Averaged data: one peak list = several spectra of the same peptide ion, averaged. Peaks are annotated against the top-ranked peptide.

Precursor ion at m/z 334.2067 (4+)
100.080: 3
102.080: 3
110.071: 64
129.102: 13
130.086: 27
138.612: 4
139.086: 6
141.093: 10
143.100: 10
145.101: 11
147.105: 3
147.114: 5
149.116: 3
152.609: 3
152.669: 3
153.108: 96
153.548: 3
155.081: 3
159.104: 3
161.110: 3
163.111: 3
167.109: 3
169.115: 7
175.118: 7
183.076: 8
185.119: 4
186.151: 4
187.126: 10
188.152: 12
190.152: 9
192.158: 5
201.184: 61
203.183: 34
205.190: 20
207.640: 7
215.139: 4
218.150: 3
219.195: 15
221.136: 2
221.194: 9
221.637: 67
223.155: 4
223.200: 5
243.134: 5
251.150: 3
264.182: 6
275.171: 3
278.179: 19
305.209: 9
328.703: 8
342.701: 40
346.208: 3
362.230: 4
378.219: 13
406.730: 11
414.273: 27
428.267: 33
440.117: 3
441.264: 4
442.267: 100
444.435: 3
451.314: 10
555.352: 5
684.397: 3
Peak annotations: y1 +K(itraq8) (451.314), b1 +(itraq8)-H (442.267), b1²⁺ (221.637), b2 +I (555.352), b2²⁺ (278.179), b3 +E (684.397), b3²⁺ (342.701), b4²⁺ +A (378.219), b5²⁺ +G (406.730), a1 (414.273), int. IE-CO (215.139), int. IE (243.134), immonium H (110.071), cleaved tag (305.209)
Peptide call: (itraq8)-HIEAGAK(itraq8)
Assignment confidence: low, 60%
Other contenders: (itraq8)-HLQ(deam)AGAK(itraq8) [very low, 20%]

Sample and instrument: Origin (species): Arabidopsis thaliana. Ions fragmented via HCD.